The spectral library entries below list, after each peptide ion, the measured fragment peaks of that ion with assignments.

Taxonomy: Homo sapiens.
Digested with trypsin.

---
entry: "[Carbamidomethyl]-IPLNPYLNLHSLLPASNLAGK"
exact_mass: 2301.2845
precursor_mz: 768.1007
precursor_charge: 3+
mz_values: [268.1639,325.1863,371.1975,381.2505,467.2938,495.2926,497.2934,520.2531,526.6497,554.2879,575.3076,589.3214,605.1620,616.8414,619.3222,632.3509,636.0102,641.3480,660.3633,660.8604,694.3906,703.3957,705.7254,711.2448,711.3945,711.7294,713.6278,714.1926,714.3907,715.4049,716.0612,716.8972,743.1523,753.1104,753.4227,757.4196,762.4211,762.7653,769.8915,773.9410,774.9389,786.0645,803.1931,803.4337,831.5522,870.5028,890.6819,890.8854,903.7692,904.5027,904.9915,917.4988,931.5063,961.5205,962.0262,982.5262,984.5767,1009.0571,1016.5649,1018.0648,1023.5437,1066.5934,1070.6105,1071.6420]
intensity_values: [0.098,0.151,0.080,0.148,0.135,0.375,0.078,0.074,0.127,0.100,0.084,0.097,0.078,0.136,0.076,0.109,0.094,0.074,0.077,0.184,0.119,0.076,0.167,0.079,0.240,0.485,0.081,0.085,0.097,0.131,0.078,0.120,0.116,0.095,0.112,0.970,0.100,0.081,0.088,0.110,0.112,0.077,0.211,0.131,0.098,0.192,0.122,0.170,0.077,0.314,0.140,0.094,0.090,0.143,0.461,0.084,0.086,0.091,0.082,0.306,0.080,1.000,0.209,0.084]
annotation: ["b2","int. PLN",null,"b3","a4","b4",null,null,null,"int. PASNLA","b5-NH3","y6",null,"b10^2+",null,null,null,"y18^3+","y7",null,null,null,null,null,"y20^3+","y20^3+ isotope",null,null,null,null,null,"b12^2+",null,null,null,"y8","prec-NH3^3+",null,null,null,null,null,null,null,null,"y9",null,null,null,"y17^2+",null,null,null,"y18^2+",null,"b8",null,"y19-H2O^2+",null,"y19^2+",null,"y20^2+","y11",null]
Reliability: 85%